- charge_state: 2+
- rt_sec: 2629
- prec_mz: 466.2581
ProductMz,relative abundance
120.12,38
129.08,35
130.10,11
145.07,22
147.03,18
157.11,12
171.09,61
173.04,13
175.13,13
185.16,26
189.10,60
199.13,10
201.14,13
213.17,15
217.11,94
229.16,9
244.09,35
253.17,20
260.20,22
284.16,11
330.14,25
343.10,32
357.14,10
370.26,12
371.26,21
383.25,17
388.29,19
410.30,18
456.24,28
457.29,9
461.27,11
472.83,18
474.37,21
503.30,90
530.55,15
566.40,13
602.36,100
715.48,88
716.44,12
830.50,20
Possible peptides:
1) TDLVDQIK | near certain, 99%
Modifications: none
Elemental formula: C40H70N10O15
Precursor error: -0.6 ppm
Explained intensity: 56%
Bond coverage: 7 of 7
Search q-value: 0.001
Source protein: S-adenosylmethionine synthase (metK, A0ABU5LQD6)
Neutral mass: 930.502 Da
Order not shown by the fragments: none
Matched peaks: y(5) = 602.36, b(2) = 217.11, y(4) = 503.30, y(6) = 715.48, a(2) = 189.10, y(1)-H2O = 129.08, b(3) = 330.14, y(2) = 260.20, y(3)-NH3 = 371.26, y(7) = 830.50, y(3) = 388.29, y(1) = 147.03, y(3)-H2O = 370.26, y(6) M+1 = 716.44, b(2)-H2O = 199.13

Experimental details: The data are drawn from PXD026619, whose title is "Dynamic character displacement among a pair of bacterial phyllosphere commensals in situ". The study's record names Rhizobium sp. Leaf68 and Sphingomonas sp. Leaf257. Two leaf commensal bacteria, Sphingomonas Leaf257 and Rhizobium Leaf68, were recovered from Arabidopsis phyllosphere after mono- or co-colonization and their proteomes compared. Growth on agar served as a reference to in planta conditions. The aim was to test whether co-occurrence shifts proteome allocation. Enzymatic digestion was performed using trypsin. The fragmentation method was HCD, and the measurements were made on Orbitrap Fusion. MS2 resolution: low (0.5 m/z tolerance).